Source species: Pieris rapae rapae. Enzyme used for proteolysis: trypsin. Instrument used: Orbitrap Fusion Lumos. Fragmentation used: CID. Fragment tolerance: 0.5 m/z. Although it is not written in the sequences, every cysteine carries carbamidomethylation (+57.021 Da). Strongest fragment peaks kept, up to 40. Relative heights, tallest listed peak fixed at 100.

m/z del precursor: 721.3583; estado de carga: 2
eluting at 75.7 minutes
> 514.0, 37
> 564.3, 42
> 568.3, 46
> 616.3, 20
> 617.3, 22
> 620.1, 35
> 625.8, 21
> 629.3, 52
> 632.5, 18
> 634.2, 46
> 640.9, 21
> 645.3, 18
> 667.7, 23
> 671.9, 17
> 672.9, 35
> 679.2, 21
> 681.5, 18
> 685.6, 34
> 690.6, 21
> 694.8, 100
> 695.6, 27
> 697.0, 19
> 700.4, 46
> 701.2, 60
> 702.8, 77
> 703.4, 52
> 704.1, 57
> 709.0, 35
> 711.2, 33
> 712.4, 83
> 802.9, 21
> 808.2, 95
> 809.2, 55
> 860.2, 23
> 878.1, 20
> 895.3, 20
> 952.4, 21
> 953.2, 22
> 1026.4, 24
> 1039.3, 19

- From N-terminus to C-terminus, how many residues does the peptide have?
  Residues: 13.

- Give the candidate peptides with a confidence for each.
  - AIFASGSPFPEYR: 0.99

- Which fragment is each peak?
  564.3: y4
616.3: b7-H2O
629.3: y11 2+
634.2: b7
711.2: y5
712.4: parent-H2O 2+
808.2: y6
809.2: y6 iso1
860.2: b9-H2O
895.3: y7
952.4: y8
1039.3: y9

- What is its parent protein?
  Malic enzyme (PIBRA_LOCUS1128, A0A9P0X0Q3, Pieris brassicae), residues 490 to 502 (other genes whose proteins hold it: 1).